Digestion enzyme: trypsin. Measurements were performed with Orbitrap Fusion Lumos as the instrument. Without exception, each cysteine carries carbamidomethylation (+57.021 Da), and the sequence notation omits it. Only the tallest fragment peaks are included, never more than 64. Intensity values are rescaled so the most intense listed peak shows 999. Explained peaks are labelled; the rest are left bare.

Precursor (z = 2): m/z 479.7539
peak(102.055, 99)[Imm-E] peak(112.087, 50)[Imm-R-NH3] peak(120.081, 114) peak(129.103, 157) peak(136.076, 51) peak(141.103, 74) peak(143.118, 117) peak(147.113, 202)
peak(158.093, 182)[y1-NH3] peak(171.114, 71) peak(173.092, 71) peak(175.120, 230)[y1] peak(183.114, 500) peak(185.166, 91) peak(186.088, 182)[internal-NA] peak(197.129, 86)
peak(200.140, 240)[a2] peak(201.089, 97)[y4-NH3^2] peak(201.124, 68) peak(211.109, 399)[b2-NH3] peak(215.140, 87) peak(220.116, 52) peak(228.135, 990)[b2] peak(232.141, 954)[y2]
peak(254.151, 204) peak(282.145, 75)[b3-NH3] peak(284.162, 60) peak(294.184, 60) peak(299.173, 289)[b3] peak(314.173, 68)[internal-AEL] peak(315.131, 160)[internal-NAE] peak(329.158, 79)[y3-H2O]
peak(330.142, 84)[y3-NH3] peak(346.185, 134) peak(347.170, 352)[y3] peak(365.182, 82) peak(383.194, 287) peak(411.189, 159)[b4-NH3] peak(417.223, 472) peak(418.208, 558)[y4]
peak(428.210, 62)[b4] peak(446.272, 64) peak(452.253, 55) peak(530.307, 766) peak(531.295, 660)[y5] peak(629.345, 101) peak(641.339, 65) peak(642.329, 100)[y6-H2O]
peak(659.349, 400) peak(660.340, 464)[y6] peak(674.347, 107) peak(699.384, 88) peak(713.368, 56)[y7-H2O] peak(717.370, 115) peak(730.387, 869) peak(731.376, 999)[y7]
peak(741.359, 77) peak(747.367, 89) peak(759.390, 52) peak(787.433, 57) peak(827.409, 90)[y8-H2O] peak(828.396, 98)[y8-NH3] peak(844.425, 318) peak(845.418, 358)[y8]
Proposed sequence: LNAELAN[Deamidated]GR
Reliability: probable
Other candidates: none
Mods: deamidation on N7
Formula: C39H67N13O15
Cleavages seen: 8 of 8
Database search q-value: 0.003
Precursor neutral mass: 957.493 Da
Order not fixed by the main ion series: none